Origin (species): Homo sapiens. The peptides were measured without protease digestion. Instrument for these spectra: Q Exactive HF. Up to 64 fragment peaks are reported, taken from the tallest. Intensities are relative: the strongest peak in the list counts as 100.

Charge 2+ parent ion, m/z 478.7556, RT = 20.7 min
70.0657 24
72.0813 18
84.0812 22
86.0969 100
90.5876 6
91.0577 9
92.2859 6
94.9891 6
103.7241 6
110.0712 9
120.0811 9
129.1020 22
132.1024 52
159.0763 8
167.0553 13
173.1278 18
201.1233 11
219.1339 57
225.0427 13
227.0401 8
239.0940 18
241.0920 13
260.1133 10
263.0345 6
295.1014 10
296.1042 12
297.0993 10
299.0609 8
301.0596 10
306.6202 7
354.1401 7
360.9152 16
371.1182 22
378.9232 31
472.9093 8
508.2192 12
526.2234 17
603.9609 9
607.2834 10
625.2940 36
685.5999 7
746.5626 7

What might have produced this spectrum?
SEHTAVISL, 99%

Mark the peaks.
72.08 → imm. V
86.10 → imm. L/I
110.07 → imm. H
132.10 → y1
201.12 → y2-18
219.13 → y2
354.14 → b3
508.22 → b5-18
526.22 → b5
607.28 → b6-18
625.29 → b6

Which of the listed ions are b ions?
b3, b5 and b6.

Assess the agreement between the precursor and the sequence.
theoretical_mz=478.7560; error=-0.8 ppm.

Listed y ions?
y1 and y2.

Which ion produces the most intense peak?
The peak at m/z 86.0969 is imm. L/I: the immonium ion of leucine or isoleucine.